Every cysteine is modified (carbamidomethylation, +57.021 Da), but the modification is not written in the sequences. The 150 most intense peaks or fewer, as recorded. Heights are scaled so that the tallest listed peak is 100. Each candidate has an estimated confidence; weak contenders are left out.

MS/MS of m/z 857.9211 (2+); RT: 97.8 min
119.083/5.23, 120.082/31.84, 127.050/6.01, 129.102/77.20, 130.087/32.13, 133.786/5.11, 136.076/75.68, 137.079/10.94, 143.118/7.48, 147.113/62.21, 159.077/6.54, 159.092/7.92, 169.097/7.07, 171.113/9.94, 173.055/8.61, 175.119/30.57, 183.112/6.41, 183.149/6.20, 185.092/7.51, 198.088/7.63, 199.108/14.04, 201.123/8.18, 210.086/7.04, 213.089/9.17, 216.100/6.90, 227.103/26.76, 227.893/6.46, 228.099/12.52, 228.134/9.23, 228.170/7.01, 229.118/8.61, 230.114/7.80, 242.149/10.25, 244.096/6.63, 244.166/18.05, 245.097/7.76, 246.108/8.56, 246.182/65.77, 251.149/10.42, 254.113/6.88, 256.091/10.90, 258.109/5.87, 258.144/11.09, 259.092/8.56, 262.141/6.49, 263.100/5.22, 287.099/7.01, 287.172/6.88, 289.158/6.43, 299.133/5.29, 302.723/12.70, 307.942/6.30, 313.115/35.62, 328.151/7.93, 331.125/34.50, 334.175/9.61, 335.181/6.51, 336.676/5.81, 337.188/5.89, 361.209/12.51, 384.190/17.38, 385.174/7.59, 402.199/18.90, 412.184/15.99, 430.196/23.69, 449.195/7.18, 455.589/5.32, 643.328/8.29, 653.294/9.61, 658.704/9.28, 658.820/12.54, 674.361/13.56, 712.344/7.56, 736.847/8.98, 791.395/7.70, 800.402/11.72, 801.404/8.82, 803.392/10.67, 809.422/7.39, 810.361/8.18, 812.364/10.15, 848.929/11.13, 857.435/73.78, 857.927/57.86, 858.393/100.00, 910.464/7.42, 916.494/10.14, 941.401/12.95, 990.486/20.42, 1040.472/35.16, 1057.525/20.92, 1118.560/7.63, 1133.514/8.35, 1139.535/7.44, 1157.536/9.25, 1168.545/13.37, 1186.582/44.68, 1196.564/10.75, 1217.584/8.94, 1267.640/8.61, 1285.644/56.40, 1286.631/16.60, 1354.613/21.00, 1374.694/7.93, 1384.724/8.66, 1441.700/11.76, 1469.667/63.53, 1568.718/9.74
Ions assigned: y1+ at 147.113, y2+ at 246.182, y3+ at 361.209, y6+ at 809.422, y7+ at 910.464, y8+ at 1057.525, y9+ at 1186.582, y10+ at 1285.644, y10++ at 643.328, y11+ at 1384.724, y14++ at 800.402, b2+ at 173.055, b4+ at 331.125, b5+ at 430.196, b12+ at 1354.613, b13+ at 1469.667, b14+ at 1568.718, y1-H2O+ at 129.102, y1-NH3+ at 130.087, y2-H2O+ at 228.170, y6-H2O+ at 791.395, y9-H2O+ at 1168.545, y10-H2O+ at 1267.640, b3-H2O+ at 256.091, b4-H2O+ at 313.115, b5-H2O+ at 412.184, a3+ at 246.108, a5+ at 402.199, prec-H2O++ at 848.929, GT internal at 159.077, GTG-H2O internal at 198.088, VE-CO internal at 201.123, GTG internal at 216.100, VE internal at 229.118, TGV internal at 258.144, Imm-F at 120.082, Imm-Y at 136.076, Imm-Y M+1 at 137.079
First choice: DGTGVVEFTRYEDVK
How sure: secure, 99%
Modified residues: none; Elemental formula: C75H115N19O27; Bonds covered: 11 of 14; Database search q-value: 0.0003; Organism: Caenorhabditis elegans; Measured neutral mass: 1713.828 Da

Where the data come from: Organisms in this study: Caenorhabditis elegans and Homo sapiens. Proteins were cut into peptides with trypsin. Which instrument and fragmentation? Q Exactive HF and HCD.